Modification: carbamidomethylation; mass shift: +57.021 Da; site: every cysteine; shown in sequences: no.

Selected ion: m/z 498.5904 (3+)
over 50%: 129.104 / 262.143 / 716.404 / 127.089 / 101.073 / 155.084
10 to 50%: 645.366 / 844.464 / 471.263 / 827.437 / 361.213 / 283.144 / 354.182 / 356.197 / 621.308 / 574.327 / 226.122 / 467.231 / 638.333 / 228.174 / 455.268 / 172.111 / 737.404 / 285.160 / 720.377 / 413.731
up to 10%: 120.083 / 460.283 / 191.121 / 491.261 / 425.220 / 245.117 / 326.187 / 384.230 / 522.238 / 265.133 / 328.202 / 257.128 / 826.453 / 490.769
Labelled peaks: a2 = 191.121, imm. F = 120.083
Possible sequences:
1) AFETVNAQDKNTR (confidence 60%)

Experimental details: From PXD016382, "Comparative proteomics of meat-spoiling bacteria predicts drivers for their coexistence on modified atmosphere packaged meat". Sample details: material: bacterial cells; medium: meat simulation medium; time: exponential growth phase. The peptides come from proteins digested with trypsin. Setup: Q Exactive HF-X, HCD.